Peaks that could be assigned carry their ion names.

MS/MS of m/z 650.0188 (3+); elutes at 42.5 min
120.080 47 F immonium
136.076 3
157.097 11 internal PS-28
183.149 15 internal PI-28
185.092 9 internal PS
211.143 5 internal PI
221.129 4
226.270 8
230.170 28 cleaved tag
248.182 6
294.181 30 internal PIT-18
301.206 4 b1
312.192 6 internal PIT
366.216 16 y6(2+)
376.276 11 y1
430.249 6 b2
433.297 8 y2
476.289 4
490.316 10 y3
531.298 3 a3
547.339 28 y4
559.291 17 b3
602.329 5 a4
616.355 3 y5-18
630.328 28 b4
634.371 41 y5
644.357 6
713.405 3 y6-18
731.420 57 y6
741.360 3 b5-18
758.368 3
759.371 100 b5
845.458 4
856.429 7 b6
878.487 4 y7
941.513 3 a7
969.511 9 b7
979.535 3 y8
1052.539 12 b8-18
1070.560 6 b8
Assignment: (tmt)-AEEAEPITFPSGGGK(tmt)
Conf.: 0.99
Runners-up: none close
Modified residues: a TMT 6/10/11-plex tag on the N-terminus and a TMT 6/10/11-plex tag on K15
Monoisotopic mass: 1947.0355 Da
Mass error: -0.5 ppm
Share of listed intensity explained: 93%
Backbone bonds with an ion: 14 of 14
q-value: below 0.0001
Protein: Striatin-3 (STRN3, Q13033)
Location: 411-425
Taxon: Homo sapiens
Precursor neutral mass: 1947.035 Da
Stretches of unproven order: none

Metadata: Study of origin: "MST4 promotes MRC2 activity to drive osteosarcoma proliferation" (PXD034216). The sample under study is from Homo sapiens. Enzyme used for proteolysis: trypsin. Fragmentation was carried out by HCD, with Orbitrap Fusion as the instrument.